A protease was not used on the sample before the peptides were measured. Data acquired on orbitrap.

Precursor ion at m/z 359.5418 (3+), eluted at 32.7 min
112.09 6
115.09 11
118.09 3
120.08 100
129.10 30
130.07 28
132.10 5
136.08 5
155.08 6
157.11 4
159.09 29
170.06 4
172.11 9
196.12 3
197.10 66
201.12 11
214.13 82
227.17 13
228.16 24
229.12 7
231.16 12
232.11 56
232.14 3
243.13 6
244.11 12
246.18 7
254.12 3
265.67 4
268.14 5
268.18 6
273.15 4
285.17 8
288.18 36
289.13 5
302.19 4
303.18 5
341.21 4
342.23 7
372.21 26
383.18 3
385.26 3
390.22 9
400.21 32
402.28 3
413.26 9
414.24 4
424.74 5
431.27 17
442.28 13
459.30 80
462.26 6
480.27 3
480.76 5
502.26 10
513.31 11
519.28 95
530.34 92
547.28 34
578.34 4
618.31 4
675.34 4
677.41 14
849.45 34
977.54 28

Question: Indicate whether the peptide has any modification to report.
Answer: No.

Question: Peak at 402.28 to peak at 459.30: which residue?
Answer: Gap: 57.02 | Match: glycine (G) | Residue mass: 57.02

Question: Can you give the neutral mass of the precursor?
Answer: Using (m/z − 1.00728) × 3, the mass is 1075.604 Da.

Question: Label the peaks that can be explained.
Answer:
- 120.08: immonium F
- 519.28: a4
- 530.34: y5
- 214.13: b2
- 459.30: y4
- 197.10: b2-NH3
- 547.28: b4
- 400.21: b3
- 159.09: immonium W
- 372.21: a3
- 677.41: y6
- 442.28: y4-NH3
- 513.31: y5-NH3
- 413.26: AGRK internal
- 285.17: AGR internal
- 342.23: GRK internal
- 246.18: y2
- 112.09: immonium R-NH3
- 265.67: y5^2
- 618.31: b5
- 675.34: b6
- 385.26: y3-NH3
- 480.27: b8^2
- 383.18: b3-NH3
- 402.28: y3
- 196.12: b2-H2O
- 118.09: y1

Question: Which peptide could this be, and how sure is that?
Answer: GRWFAGRKV
Confidence: secure, 99%

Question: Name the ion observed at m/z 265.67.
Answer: The peak at m/z 265.67 is the ion y5^2, which here means the last 5 residues (AGRKV), charge 2+.

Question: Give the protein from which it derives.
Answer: Poly(U)-binding-splicing factor PUF60 (PUF60, Q9UHX1), residues 534 to 542.

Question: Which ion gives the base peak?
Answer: Assignment for m/z 120.08: immonium F, i.e. the immonium ion of phenylalanine.